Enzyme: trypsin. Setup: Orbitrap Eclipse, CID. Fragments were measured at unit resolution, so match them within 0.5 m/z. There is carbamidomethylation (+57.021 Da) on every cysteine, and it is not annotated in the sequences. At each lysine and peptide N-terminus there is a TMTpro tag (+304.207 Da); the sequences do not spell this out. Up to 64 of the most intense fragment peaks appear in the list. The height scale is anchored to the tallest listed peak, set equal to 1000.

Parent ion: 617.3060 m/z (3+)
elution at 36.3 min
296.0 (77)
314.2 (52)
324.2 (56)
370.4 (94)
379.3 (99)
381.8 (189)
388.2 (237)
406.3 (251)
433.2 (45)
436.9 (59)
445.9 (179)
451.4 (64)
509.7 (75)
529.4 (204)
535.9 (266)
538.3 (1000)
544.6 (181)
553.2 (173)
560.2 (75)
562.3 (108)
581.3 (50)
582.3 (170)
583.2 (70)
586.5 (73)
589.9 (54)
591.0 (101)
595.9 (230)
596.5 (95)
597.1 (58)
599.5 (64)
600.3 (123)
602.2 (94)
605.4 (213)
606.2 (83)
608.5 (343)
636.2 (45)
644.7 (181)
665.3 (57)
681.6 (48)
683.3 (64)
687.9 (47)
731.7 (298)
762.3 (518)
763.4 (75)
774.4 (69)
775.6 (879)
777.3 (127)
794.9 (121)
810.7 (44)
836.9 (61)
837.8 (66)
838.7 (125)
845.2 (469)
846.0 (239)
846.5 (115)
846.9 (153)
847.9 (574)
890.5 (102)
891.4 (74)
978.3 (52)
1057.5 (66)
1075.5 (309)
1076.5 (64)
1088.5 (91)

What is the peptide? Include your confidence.
TPGSQPSEPCSGVSR
How sure: high, 99%

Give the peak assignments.
mz,ion
381.8,y7(2+)
406.3,b1
529.4,y10-H2O(2+)
535.9,b8-H2O(2+)
538.3,y10(2+)
560.2,b3
602.2,y11(2+)
762.3,y7
763.4,y7 iso1
775.6,b5
794.9,b13(2+)
838.7,b14(2+)
978.3,y9
1057.5,y10-H2O
1075.5,y10
1076.5,y10 iso1
1088.5,b8

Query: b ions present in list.
b1, b3, b5, b8, b13 and b14.

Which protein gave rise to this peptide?
Microtubule-associated protein 4 (Map4, P27546), residues 627 to 641.

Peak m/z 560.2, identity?
For m/z 560.2, the assignment is b3: the first 3 residues (TPG), charge 1+.